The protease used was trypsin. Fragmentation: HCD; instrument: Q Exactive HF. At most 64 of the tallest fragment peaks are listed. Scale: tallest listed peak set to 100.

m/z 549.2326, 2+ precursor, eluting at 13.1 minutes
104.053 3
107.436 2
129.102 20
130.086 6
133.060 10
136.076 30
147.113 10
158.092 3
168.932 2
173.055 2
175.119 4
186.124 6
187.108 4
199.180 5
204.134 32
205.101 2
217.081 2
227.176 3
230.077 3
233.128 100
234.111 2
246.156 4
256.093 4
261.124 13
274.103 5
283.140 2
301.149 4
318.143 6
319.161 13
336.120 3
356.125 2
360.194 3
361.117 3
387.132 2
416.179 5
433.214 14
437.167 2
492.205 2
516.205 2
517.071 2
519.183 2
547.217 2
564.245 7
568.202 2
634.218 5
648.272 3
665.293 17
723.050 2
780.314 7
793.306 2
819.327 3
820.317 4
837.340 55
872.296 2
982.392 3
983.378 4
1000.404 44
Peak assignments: 147.113 = y1+, 204.134 = y2+, 319.161 = y3+, 564.245 = y5+, 665.293 = y6+, 780.314 = y7+, 837.340 = y8+, 1000.404 = y9+, 261.124 = b2+, 318.143 = b3+, 129.102 = y1-H2O+, 130.086 = y1-NH3+, 186.124 = y2-H2O+, 187.108 = y2-NH3+, 301.149 = y3-H2O+, 416.179 = y4-NH3+, 547.217 = y5-NH3+, 648.272 = y6-NH3+, 819.327 = y8-H2O+, 820.317 = y8-NH3+, 982.392 = y9-H2O+, 983.378 = y9-NH3+, 516.205 = b5-H2O+, 233.128 = a2+, 173.055 = int GD, 217.081 = int DT, 230.077 = int ND, 256.093 = int GDT-H2O, 274.103 = int GDT, 336.120 = int YGD, 361.117 = int MND, 437.167 = int YGDT, 104.053 = imm. M, 136.076 = imm. Y
Peptide call: PYGDTMNDGK 99%
Mods: none
Molecular formula: C45H68N12O18S
Calculated monoisotopic mass: 1096.4495 Da
Share of listed intensity explained: 84%